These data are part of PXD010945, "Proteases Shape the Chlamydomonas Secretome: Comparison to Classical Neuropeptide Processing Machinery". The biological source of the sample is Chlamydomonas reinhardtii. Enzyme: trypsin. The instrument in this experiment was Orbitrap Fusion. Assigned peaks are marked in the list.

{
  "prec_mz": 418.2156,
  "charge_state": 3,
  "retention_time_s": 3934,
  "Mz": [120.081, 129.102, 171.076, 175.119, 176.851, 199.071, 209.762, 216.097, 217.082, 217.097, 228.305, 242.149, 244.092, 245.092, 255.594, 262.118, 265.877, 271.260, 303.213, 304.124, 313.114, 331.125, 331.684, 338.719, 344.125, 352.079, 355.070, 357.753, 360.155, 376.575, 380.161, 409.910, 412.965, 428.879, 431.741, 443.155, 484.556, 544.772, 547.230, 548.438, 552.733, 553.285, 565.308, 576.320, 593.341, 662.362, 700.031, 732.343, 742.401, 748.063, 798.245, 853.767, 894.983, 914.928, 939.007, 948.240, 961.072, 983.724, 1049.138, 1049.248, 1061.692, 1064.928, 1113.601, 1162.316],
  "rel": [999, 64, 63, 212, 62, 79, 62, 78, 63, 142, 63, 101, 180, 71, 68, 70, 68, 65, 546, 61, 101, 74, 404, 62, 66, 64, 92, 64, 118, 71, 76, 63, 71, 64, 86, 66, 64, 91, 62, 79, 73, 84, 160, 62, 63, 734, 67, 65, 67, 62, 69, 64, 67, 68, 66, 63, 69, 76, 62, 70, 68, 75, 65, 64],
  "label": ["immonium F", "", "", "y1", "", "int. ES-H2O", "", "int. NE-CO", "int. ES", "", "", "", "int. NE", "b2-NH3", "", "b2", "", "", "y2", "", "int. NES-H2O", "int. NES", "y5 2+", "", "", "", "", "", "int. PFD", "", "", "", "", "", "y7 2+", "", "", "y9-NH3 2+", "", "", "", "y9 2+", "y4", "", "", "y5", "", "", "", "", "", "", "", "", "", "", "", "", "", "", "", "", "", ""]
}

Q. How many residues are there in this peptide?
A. The peptide has 10 residues.

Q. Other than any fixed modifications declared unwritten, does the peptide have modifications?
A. No, there is none to report.

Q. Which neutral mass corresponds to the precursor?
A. Taking the proton mass 1.00728 off the m/z and then multiplying by 3 gives 1251.625 Da.

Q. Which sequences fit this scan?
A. FNESLPFDKR, probability 0.99

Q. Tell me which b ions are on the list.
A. b2.

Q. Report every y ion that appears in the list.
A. y1, y2, y4, y5, y7 and y9.